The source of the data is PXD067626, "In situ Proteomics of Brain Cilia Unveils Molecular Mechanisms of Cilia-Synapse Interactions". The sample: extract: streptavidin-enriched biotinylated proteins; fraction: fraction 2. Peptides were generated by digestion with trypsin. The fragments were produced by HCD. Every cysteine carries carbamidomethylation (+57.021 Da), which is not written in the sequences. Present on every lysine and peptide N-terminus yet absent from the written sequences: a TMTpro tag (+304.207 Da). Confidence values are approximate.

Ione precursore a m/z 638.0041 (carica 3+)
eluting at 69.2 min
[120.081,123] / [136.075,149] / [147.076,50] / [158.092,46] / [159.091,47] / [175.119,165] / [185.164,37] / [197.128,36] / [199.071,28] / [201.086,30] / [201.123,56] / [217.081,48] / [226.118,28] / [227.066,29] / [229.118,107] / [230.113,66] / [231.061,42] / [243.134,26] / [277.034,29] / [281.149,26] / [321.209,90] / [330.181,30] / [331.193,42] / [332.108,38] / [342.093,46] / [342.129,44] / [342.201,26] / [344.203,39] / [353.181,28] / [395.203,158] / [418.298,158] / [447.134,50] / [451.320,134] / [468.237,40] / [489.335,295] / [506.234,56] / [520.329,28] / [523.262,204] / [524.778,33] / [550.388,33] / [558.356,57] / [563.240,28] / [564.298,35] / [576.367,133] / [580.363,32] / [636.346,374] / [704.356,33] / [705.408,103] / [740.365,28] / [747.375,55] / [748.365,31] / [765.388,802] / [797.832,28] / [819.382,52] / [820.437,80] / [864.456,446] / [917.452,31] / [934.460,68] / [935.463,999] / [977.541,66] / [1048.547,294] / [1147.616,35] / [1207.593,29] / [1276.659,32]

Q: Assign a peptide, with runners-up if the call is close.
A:
1. IASEDDLVEIQGYR (99%)

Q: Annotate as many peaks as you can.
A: 136.075 -> imm(Y); 158.092 -> y1-NH3; 175.119 -> y1; 199.071 -> int. SE-H2O; 201.123 -> int. DL-CO; 217.081 -> int. SE; 229.118 -> int. DL; 231.061 -> int. DD; 243.134 -> int. EI; 332.108 -> int. SED; 342.201 -> int. LVE; 395.203 -> y3; 418.298 -> b1; 447.134 -> int. SEDD; 489.335 -> b2; 506.234 -> y4-NH3; 523.262 -> y4; 558.356 -> b3-H2O; 576.367 -> b3; 636.346 -> y5; 705.408 -> b4; 747.375 -> y6-H2O; 748.365 -> y6-NH3; 765.388 -> y6; 820.437 -> b5; 864.456 -> y7; 917.452 -> b6-H2O; 935.463 -> b6; 977.541 -> y8; 1048.547 -> b7; 1147.616 -> b8; 1207.593 -> y10; 1276.659 -> b9